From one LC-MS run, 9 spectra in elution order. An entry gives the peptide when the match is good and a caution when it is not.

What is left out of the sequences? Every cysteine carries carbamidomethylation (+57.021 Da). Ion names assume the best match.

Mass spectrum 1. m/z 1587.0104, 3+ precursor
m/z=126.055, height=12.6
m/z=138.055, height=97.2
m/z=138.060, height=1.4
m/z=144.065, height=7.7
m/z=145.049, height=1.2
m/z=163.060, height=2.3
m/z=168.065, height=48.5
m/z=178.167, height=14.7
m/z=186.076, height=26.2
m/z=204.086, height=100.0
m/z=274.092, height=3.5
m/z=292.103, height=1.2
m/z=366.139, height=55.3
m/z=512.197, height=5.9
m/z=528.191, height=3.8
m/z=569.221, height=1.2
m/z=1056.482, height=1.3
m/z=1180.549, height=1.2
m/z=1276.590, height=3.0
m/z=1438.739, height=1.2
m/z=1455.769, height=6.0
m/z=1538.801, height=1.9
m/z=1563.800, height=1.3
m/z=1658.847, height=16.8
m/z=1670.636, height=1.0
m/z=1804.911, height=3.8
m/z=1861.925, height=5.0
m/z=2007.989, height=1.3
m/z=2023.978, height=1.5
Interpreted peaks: -
Proposed peptide: unassigned

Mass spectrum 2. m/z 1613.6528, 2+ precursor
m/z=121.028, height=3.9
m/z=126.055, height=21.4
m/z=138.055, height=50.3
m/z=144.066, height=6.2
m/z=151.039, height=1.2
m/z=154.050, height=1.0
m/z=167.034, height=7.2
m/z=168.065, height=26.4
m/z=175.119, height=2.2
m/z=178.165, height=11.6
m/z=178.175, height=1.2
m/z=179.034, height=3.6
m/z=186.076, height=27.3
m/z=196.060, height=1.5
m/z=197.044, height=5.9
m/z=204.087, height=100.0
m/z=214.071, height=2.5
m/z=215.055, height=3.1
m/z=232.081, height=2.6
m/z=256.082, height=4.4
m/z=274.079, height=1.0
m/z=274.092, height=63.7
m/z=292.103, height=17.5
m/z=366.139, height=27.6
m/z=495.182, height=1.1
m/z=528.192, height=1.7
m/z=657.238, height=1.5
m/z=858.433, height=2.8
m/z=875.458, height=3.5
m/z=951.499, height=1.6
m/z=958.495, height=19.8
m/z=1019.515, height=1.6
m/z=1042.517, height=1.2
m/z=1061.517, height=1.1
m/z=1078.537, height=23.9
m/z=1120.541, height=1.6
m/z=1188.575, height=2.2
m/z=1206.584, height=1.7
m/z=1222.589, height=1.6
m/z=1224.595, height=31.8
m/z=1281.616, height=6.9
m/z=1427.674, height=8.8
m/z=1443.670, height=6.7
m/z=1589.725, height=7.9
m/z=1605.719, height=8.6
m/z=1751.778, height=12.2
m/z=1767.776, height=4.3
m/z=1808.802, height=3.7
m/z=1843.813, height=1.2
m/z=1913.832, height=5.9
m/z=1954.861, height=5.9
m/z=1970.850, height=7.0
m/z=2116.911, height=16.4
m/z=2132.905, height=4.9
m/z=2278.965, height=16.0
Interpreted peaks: -
Proposed peptide: none found

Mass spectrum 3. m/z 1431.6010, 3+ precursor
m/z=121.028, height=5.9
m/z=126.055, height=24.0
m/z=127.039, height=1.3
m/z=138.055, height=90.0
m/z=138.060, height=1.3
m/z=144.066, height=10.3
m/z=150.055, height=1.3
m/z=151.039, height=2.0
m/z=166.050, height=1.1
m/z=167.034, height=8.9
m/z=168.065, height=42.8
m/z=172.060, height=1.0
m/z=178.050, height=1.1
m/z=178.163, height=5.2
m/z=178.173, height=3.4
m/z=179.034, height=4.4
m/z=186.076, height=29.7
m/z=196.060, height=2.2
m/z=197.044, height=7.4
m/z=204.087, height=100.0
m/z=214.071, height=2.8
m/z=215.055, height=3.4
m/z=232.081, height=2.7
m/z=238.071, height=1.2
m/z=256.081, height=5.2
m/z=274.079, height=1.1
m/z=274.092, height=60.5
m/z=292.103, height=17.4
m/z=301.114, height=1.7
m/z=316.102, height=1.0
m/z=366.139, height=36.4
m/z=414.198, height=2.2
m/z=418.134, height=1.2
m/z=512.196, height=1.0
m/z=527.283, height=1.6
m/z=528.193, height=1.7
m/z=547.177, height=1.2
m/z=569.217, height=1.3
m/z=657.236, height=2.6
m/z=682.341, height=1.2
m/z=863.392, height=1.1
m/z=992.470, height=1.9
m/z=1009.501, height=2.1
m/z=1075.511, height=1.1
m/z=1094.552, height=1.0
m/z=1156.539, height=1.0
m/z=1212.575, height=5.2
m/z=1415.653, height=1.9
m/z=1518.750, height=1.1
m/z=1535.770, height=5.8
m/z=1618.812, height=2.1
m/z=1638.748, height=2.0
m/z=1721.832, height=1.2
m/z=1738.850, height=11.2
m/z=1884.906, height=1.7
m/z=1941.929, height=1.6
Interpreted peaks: 1009.501 [y9], 301.114 [b3 +DGQ], 414.198 [b4 +L], 527.283 [b5 +L], 1075.511 [b10], 992.470 [y9-NH3], 138.055 [oxonium HexNAc fragment], 144.066 [oxonium HexNAc fragment], 168.065 [oxonium HexNAc-2H2O], 186.076 [oxonium HexNAc-H2O], 204.087 [oxonium HexNAc], 274.092 [oxonium NeuAc-H2O], 292.103 [oxonium NeuAc], 366.139 [oxonium HexHexNAc], 512.196 [oxonium HexHexNAcFuc], 528.193 [oxonium Hex2HexNAc], 657.236 [oxonium HexHexNAcNeuAc], 1535.770 [Y0], 1738.850 [Y1], 1884.906 [Y1+Fuc], 1941.929 [Y2]
Proposed peptide: DGQLLPSSN(HexNAc6Hex5Fuc1NeuAc2)YSNIK
Probability correct: 90%
Calculated monoisotopic mass: 4291.7518 Da | Backbone bonds with an ion: 4 of 13 | Order not shown by the fragments: D1-Q3, P6-Y10, S11-K14

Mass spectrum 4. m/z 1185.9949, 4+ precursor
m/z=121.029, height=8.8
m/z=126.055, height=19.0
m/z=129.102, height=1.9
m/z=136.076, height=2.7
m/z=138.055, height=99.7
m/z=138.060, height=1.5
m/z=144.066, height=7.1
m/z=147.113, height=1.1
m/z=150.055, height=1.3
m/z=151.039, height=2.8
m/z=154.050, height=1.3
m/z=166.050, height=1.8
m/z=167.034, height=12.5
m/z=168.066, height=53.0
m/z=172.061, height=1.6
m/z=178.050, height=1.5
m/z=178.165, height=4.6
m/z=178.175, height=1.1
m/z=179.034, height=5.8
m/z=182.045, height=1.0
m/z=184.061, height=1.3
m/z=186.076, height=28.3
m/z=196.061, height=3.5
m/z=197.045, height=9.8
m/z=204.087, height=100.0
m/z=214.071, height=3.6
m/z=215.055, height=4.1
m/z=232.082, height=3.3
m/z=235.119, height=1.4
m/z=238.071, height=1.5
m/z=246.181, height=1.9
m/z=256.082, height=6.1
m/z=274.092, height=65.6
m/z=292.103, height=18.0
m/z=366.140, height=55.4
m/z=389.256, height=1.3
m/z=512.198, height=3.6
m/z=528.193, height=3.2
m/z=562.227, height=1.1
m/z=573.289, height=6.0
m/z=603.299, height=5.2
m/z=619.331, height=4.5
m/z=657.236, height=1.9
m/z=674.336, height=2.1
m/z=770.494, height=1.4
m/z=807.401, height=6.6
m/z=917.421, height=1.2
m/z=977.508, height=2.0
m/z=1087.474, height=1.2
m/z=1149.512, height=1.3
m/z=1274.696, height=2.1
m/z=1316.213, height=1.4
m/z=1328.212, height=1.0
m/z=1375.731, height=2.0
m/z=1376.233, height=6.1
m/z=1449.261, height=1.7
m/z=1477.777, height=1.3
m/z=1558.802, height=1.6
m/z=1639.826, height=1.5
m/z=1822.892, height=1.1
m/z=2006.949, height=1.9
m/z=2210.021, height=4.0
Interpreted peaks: 147.113 [y1 +K], 603.299 [y5], 674.336 [y6 +A], 917.421 [y8 +NE], 1149.512 [y10 +TM], 129.102 [y1-H2O], 138.055 [oxonium HexNAc fragment], 144.066 [oxonium HexNAc fragment], 168.066 [oxonium HexNAc-2H2O], 186.076 [oxonium HexNAc-H2O], 204.087 [oxonium HexNAc], 274.092 [oxonium NeuAc-H2O], 292.103 [oxonium NeuAc], 366.140 [oxonium HexHexNAc], 512.198 [oxonium HexHexNAcFuc], 528.193 [oxonium Hex2HexNAc], 657.236 [oxonium HexHexNAcNeuAc], 2006.949 [Y0], 2210.021 [Y1]
Proposed peptide: AVISMLNETMNEAPEETK carrying about 2733 Da of N-glycan of unsettled composition, taking the precursor as the M+1 isotope peak
Probability correct: 90%

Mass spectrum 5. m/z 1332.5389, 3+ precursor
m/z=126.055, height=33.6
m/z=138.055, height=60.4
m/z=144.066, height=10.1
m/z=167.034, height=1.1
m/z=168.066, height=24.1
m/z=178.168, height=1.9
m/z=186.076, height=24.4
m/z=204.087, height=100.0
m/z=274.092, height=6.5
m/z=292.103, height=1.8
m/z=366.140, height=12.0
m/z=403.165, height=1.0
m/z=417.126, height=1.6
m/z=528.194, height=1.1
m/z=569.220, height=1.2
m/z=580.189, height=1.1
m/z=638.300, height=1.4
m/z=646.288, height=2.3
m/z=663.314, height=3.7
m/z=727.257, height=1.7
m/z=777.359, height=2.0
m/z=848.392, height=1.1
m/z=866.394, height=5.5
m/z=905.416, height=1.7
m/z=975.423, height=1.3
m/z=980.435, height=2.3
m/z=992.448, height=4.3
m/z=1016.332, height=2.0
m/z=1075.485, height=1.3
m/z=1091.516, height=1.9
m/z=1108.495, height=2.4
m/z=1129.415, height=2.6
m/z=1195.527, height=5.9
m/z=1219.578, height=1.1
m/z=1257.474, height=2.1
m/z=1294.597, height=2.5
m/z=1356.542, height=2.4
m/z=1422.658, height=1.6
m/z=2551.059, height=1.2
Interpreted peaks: -
Proposed peptide: not identified

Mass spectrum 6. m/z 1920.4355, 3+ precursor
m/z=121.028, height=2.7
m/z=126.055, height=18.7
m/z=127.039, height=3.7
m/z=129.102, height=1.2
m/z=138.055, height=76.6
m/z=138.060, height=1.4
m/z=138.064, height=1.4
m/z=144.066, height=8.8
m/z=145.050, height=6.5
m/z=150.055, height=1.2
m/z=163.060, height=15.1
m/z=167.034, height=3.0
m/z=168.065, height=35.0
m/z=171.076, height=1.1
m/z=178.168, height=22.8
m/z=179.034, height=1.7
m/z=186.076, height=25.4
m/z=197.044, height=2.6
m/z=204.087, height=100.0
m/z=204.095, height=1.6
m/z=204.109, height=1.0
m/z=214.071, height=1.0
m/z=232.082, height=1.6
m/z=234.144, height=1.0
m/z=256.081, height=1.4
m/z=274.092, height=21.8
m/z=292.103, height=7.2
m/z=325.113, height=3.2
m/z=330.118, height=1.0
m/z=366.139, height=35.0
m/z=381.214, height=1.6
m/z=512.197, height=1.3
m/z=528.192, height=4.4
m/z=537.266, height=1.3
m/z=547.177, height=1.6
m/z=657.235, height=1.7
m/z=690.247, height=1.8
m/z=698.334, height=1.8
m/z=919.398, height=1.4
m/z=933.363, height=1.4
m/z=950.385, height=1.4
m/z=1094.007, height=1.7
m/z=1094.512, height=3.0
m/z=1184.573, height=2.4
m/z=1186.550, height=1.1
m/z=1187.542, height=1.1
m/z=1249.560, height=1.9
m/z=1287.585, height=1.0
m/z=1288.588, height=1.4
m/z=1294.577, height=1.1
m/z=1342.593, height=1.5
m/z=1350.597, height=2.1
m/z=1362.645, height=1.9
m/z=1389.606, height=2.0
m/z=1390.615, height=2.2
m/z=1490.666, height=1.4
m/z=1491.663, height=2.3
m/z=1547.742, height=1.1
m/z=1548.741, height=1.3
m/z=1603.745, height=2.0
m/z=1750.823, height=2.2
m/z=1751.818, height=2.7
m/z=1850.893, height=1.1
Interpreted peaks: -
Proposed peptide: none found

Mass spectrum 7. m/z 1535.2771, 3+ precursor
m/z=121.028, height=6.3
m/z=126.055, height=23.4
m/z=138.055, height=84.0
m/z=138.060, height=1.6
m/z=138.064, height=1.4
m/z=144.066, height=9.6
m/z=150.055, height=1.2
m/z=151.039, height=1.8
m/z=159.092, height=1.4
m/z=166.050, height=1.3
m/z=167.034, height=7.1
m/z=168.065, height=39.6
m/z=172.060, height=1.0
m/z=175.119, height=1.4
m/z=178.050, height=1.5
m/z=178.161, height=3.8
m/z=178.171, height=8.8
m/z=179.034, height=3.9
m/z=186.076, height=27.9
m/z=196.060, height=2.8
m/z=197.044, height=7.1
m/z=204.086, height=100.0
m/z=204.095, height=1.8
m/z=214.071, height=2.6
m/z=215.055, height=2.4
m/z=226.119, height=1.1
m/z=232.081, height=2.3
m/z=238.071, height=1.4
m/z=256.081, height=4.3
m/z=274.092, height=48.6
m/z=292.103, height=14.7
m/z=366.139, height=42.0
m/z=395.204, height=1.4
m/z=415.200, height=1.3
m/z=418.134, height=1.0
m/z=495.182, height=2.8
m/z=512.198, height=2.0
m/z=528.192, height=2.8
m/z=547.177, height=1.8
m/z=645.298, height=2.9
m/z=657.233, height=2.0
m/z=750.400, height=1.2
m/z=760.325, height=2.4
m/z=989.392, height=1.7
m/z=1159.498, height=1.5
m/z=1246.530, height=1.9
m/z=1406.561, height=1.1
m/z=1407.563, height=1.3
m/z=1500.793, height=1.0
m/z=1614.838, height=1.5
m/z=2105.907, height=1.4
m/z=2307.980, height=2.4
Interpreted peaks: -
Proposed peptide: unidentified

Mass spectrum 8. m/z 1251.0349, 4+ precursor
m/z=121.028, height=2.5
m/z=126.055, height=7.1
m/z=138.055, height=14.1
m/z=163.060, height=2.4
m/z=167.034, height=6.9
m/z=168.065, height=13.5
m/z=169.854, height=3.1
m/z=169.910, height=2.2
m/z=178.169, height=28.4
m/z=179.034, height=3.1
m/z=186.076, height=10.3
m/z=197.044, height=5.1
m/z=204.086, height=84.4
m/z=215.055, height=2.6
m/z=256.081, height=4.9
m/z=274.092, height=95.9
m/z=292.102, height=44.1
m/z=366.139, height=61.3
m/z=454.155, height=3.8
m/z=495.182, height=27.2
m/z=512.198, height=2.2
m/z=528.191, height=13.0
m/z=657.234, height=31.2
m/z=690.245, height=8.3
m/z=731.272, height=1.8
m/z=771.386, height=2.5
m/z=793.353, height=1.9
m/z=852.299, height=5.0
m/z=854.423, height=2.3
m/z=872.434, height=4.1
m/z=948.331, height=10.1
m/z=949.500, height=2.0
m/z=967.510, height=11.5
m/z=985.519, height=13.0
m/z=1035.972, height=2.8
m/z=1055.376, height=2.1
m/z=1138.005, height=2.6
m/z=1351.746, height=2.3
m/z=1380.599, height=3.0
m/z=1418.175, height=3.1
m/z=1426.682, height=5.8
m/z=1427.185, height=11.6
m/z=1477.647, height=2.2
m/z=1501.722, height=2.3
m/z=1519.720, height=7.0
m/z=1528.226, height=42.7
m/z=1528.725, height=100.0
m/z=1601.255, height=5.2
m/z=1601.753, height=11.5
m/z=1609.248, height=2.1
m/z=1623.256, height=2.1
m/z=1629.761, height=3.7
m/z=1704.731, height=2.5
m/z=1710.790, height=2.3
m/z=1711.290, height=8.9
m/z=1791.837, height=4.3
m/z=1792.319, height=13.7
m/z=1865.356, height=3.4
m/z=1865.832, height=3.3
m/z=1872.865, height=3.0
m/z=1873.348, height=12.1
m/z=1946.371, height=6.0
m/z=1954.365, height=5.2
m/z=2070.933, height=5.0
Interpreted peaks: -
Proposed peptide: unassigned

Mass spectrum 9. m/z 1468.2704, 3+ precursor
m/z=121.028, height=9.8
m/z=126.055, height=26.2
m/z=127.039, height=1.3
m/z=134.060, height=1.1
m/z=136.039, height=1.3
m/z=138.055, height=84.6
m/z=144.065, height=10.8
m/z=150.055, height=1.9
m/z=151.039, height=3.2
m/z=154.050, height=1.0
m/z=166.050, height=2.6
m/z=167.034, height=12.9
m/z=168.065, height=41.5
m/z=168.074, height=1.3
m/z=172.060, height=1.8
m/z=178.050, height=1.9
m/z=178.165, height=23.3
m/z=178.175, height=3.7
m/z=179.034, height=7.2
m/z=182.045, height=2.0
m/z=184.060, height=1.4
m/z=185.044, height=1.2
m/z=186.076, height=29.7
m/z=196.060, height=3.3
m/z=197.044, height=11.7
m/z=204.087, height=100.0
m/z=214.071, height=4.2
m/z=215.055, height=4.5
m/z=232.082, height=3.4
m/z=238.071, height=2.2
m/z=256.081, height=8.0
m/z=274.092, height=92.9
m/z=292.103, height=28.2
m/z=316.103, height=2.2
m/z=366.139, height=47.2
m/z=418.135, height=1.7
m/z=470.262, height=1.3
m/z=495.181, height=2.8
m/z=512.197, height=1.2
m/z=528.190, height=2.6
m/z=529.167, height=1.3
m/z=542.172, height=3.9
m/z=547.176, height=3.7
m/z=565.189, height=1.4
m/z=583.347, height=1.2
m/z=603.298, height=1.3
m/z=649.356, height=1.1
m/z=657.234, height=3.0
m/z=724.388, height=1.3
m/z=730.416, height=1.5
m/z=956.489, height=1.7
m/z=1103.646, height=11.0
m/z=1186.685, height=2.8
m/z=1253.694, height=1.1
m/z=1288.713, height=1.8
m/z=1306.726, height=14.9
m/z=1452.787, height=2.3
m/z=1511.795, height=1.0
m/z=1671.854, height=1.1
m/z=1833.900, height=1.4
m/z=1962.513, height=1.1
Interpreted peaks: 470.262 [b4], 583.347 [b5 +L], 730.416 [b6 +F], 138.055 [oxonium HexNAc fragment], 144.065 [oxonium HexNAc fragment], 168.065 [oxonium HexNAc-2H2O], 186.076 [oxonium HexNAc-H2O], 204.087 [oxonium HexNAc], 274.092 [oxonium NeuAc-H2O], 292.103 [oxonium NeuAc], 366.139 [oxonium HexHexNAc], 512.197 [oxonium HexHexNAcFuc], 528.190 [oxonium Hex2HexNAc], 657.234 [oxonium HexHexNAcNeuAc], 1103.646 [Y0], 1306.726 [Y1], 1452.787 [Y1+Fuc], 1671.854 [Y3], 1833.900 [Y4]
Proposed peptide: ELNILFLN(HexNAc5Hex6Fuc1NeuAc4)K via the M+1 peak
Probability correct: 90%
Calculated monoisotopic mass: 4400.7920 Da | Backbone bonds with an ion: 3 of 8 | Order not shown by the fragments: E1-I4, L7-K9

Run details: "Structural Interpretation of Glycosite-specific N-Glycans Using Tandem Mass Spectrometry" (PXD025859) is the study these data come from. The sample: organism: Mus musculus; material: brain; treatment: untreated; extract: C18 desalting, MAX then HILIC glycopeptide enrichment. The protease used was trypsin. Acquired on Orbitrap Fusion Lumos with HCD.